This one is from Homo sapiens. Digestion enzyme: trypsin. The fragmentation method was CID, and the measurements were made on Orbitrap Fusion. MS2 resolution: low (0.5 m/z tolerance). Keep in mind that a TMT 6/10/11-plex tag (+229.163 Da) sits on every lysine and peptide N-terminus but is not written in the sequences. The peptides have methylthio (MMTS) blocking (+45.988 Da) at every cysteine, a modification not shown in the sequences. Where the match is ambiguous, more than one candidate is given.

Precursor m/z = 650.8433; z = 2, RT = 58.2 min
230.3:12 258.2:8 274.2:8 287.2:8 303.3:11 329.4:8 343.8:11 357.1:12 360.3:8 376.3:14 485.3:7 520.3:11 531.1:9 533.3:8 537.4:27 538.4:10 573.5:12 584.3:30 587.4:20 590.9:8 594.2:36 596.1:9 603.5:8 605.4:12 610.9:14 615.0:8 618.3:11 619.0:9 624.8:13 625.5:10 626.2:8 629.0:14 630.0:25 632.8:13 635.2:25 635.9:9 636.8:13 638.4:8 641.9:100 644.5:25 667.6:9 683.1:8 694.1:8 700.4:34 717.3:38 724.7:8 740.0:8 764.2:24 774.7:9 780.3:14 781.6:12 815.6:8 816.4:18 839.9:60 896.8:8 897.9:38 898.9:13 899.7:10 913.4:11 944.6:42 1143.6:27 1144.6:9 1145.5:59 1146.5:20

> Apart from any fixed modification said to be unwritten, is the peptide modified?
None.

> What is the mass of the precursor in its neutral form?
1299.672 Da; that is (m/z − 1.00728) times 2.

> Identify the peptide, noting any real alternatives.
{"GTCPFGSK": 0.98}

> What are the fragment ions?
parent-H2O²⁺ = 641.9, b3 = 537.4, y1 = 376.3, y3 = 520.3, y6 = 913.4, b3 13C = 538.4, y4 = 667.6, b1 = 287.2, a2 = 360.3

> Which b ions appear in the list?
b1 and b3.

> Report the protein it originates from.
E3 ubiquitin-protein ligase makorin-2 (MKRN2, Q9H000), residues 335 to 342.